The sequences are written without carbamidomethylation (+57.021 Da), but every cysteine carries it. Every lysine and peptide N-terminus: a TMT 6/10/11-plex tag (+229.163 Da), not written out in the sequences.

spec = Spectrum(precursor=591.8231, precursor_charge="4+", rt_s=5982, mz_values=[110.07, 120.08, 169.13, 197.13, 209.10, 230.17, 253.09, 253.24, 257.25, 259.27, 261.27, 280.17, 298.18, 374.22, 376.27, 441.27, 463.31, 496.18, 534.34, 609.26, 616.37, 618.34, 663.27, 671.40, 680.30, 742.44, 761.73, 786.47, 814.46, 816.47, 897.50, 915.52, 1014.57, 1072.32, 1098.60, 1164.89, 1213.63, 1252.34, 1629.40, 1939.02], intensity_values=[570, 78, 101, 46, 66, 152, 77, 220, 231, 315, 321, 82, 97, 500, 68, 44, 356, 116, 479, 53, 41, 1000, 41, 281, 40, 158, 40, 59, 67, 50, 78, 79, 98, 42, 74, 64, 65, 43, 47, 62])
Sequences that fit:
1) GSPFPVTVHDNELAHASK	high
Modifications: only the fixed ones | Formula: C100[13C]8H168N26[15N]2O31 | Theoretical neutral mass: 2363.2639 Da | Bonds covered: 12 of 17 | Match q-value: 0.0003 | Observed mass: 2363.263 Da
Peak identities: 110.07 is imm H, 120.08 is imm F, 169.13 is internal PV-CO, 197.13 is internal PV, 209.10 is internal AH, 230.17 is cleaved tag, 253.09 is internal HD, 280.17 is internal PVT-H2O, 298.18 is internal PVT, 374.22 is b2, 376.27 is y1, 463.31 is y2, 534.34 is y3, 618.34 is b4, 671.40 is y4, 742.44 is y5, 786.47 is a6, 814.46 is b6, 897.50 is b7-H2O, 915.52 is b7, 1014.57 is b8, 1098.60 is y8, 1213.63 is y9

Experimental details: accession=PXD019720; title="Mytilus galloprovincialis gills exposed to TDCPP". Sample: Mytilus galloprovincialis. Conditions of this sample: run type: fraction series; material: gills; mixed conditions: control, solvent control (acetone) and TDCPP 10 µg/L at 7 and 28 days; extract: high pH reversed-phase peptide fraction; fraction: fraction 6. Protein cleavage by trypsin. The data come from LTQ Orbitrap Elite.